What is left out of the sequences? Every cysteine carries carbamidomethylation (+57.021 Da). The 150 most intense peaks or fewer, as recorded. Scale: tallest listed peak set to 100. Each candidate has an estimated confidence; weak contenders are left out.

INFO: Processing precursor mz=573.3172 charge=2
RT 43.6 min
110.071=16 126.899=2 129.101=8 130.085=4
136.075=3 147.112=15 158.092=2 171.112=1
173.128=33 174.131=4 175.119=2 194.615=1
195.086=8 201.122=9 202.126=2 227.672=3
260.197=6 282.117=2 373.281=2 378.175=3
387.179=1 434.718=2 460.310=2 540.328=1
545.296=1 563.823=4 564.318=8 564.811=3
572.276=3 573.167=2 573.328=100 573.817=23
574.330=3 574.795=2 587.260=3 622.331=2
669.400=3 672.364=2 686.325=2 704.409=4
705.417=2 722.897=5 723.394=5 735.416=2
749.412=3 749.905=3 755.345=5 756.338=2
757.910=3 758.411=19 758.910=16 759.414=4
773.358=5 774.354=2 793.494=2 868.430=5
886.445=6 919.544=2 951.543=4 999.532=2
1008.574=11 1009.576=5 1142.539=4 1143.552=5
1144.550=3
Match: HGSASFVSLLK 99%
Theoretical neutral mass: 1144.6241 Da | Error: -3.7 ppm | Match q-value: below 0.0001 | Taxon: Homo sapiens
Fragment assignments: imm. H 110.07; y1-H2O 129.10; y1-NH3 130.09; y1 147.11; internal SL-CO 173.13; internal SL-CO iso1 174.13; b2 195.09; internal SL 201.12; internal SL iso1 202.13; y2 260.20; b3 282.12; y3 373.28; b8-H2O 2+ 378.18; b8 2+ 387.18; b9-H2O 2+ 434.72; y4 460.31; precursor-H2O 2+ 564.32; precursor-NH3 2+ 564.81; b6 587.26; b7 686.33; b8-H2O 755.35; b8 773.36; b8 iso1 774.35; y7 793.49; b9-H2O 868.43; b9 886.45; y9 951.54; b10 999.53; y10 1008.57; y10 iso1 1009.58

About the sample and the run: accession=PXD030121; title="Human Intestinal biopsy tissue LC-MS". Sample from Homo sapiens. The protein sample was treated with trypsin for digestion. The measurements used Orbitrap Exploris 480 as the mass spectrometer and HCD for fragmentation.